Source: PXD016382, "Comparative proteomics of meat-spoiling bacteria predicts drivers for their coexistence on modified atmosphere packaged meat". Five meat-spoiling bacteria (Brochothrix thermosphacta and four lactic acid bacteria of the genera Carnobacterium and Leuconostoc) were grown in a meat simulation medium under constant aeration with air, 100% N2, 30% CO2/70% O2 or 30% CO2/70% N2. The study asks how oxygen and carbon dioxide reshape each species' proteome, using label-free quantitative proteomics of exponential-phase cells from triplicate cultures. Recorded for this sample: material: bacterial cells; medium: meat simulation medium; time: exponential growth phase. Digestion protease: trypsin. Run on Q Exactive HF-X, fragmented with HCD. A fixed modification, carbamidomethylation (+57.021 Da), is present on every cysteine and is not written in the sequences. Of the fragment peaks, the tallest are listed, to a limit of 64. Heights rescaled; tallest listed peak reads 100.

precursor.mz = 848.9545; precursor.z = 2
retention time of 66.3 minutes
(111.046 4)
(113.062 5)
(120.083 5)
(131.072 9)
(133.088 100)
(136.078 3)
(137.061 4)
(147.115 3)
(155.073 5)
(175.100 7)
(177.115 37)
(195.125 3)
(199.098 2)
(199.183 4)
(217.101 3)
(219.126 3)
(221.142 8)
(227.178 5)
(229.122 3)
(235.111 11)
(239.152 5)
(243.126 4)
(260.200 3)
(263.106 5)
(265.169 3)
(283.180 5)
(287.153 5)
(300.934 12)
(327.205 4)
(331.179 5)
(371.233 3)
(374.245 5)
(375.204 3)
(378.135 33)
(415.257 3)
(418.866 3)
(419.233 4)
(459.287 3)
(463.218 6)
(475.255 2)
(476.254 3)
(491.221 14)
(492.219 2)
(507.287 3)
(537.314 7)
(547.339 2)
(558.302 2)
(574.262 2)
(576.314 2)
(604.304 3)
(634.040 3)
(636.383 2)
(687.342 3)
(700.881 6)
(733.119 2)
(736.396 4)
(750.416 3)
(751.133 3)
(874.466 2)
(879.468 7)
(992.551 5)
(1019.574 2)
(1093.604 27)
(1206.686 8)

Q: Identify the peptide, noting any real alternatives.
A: N[+0.9840]FDLITLENVYNLK
Probability: 99%
Alternative assignments: nothing close

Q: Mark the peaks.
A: immonium F 120.083 | immonium Y 136.078 | y1 147.115 | a2 235.111 | y2 260.200 | b2 263.106 | y3 374.245 | b3 378.135 | b4 491.221 | y4 537.314 | a5 576.314 | b5 604.304 | y5 636.383 | b6-18 687.342 | y6 750.416 | y7 879.468 | y8 992.551 | y9 1093.604 | y10 1206.686